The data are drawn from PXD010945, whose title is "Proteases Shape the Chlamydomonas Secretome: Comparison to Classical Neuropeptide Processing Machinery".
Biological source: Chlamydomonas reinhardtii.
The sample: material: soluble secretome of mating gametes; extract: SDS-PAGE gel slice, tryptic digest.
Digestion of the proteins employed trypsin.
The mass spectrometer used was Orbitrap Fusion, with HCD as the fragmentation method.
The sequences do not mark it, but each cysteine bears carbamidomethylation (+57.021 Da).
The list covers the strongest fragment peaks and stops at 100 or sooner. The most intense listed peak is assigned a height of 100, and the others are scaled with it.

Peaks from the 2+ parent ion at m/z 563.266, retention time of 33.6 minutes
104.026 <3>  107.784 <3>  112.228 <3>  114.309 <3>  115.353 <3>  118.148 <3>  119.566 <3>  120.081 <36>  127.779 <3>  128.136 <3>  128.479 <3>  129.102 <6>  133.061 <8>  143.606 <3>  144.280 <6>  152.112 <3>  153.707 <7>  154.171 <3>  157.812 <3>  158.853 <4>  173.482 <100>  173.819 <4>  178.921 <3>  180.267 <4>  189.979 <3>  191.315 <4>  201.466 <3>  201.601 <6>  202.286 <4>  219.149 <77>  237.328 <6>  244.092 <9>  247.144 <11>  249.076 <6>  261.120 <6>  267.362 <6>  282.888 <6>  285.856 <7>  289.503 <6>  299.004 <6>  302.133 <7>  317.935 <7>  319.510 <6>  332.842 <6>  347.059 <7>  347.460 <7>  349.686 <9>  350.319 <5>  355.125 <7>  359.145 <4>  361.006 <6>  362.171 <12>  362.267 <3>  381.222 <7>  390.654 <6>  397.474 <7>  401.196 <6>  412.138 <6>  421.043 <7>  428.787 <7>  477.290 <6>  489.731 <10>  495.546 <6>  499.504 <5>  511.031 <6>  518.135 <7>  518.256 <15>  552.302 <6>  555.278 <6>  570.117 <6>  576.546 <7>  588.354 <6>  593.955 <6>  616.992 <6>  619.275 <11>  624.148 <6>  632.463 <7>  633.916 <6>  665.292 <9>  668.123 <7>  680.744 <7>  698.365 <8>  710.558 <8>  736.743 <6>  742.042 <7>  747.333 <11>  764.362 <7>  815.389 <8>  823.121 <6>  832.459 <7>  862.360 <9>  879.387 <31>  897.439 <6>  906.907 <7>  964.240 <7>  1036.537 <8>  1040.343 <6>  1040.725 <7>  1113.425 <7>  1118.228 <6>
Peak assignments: y1 (133.061) | y2 (261.120) | y4 (518.256) | y5 (665.292) | y6 (764.362) | y7 (879.387) | y8(2+) (489.731) | b2 (247.144) | b3 (362.171) | y2-17 (244.092) | y6-17 (747.333) | y7-64 (815.389) | y7-17 (862.360) | a2 (219.149) | F immonium (120.081)
Sequence: FVDVM[Oxidation]KEQN
Match probability: 99%
Monoisotopic mass: 1124.5172 Da; Explained intensity: 31%; From protein: Fructose-bisphosphate aldolase 1, chloroplastic (ALDCHL, Q42690); Position in protein: 111-119; Species: Chlamydomonas reinhardtii; Termini: one end was not made by the enzyme; Order taken from the database: K6-E7